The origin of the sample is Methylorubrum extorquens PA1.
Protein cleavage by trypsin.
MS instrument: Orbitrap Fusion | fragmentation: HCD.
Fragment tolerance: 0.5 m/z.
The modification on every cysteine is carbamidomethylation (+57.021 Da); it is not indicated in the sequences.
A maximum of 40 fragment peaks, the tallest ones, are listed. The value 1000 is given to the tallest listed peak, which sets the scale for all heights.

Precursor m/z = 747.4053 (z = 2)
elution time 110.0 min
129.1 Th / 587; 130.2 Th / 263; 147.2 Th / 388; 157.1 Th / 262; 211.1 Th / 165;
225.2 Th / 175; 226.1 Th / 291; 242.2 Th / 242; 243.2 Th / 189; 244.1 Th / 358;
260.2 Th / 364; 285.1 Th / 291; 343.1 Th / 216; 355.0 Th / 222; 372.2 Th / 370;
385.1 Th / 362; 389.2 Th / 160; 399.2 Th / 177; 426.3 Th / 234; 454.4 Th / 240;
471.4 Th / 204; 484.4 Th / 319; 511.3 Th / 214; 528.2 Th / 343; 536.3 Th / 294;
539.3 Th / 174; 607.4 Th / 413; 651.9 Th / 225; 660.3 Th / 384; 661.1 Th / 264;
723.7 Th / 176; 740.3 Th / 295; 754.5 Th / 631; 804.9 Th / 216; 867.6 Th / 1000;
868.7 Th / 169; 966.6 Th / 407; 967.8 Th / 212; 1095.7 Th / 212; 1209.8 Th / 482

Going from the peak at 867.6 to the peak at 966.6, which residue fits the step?
Between the peaks lies a gap of 99.0, matching valine (V), for which the residue mass is 99.1.

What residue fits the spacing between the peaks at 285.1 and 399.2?
Measured gap 114.1 versus residue mass 114.0: a match to asparagine (N).

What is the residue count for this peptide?
12 residues long.

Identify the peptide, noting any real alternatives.
[Carbamyl]-IQNEVLFAFELK, 0.85

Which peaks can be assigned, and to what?
- 129.1: a(1)
- 147.2: y(1)
- 157.1: b(1)
- 242.2: y(2)-H2O
- 260.2: y(2)
- 285.1: b(2)
- 389.2: y(3)
- 399.2: b(3)
- 511.3: b(4)-NH3
- 528.2: b(4)
- 536.3: y(4)
- 607.4: y(5)
- 740.3: b(6)
- 754.5: y(6)
- 867.6: y(7)
- 868.7: y(7) iso1
- 966.6: y(8)
- 967.8: y(8) iso1
- 1095.7: y(9)
- 1209.8: y(10)

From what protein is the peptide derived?
Protein-export protein SecB (secB, A0A1S1P824), residues 79 to 90.

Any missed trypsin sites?
No, none.

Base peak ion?
Ion: y(7). m/z: 867.6. Corresponds to the last 7 residues (LFAFELK), charge 1+.